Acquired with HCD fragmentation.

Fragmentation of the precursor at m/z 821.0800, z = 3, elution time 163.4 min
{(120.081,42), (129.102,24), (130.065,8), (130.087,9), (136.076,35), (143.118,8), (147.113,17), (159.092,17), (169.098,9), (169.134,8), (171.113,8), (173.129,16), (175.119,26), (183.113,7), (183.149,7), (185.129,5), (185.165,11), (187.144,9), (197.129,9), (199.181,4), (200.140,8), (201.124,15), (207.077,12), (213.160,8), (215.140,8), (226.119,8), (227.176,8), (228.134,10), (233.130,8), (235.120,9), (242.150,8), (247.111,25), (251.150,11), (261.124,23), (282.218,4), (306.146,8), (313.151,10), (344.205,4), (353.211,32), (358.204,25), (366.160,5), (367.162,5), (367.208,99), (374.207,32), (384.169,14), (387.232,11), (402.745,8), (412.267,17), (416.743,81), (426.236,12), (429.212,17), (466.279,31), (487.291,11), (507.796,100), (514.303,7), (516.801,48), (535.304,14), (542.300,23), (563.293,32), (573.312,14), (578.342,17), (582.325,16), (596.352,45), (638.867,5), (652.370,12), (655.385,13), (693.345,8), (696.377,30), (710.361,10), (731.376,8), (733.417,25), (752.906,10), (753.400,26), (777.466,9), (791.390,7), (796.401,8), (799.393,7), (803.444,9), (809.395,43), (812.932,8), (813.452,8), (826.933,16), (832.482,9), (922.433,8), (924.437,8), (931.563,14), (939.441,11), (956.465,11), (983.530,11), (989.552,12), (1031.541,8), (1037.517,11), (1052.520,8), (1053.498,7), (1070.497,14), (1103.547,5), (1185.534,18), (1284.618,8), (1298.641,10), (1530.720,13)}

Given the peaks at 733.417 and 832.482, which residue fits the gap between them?
The step is 99.065; valine (V) has residue mass 99.068 and matches it.

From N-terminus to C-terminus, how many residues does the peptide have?
22 residues in total.

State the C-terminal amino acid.
Methionine [M].

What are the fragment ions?
y2	247.11
y3	384.17
y7	809.40
y8	956.47
y9	1070.50
y10	1185.53
y11	1298.64
y13	1530.72
b4	412.27
b6	596.35
b7	733.42
b7^2	367.21
b8	832.48
b8^2	416.74
b9	931.56
b9^2	466.28
b10^2	516.80
b11^2	582.33
b12^2	638.87
b13^2	696.38
b14^2	753.40
b15^2	826.93
y3-18	366.16
y7-18	791.39
y8-17	939.44
y9-17	1053.50
y16-18^2	924.44
b6-18	578.34
b7-18^2	358.20
b10-18^2	507.80
b11-18^2	573.31
internal VT-28	173.13
internal VT-18	183.11
internal AL	185.13
internal NL-28	200.14
internal VT	201.12
internal NL	228.13
internal HP	235.12
internal LH	251.15
internal PTN	313.15
internal PTNL	426.24
internal PTNLH	563.29
imm. F	120.08

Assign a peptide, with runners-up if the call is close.
  RAALPSHVVTMLDNFPTNLHPM: 90%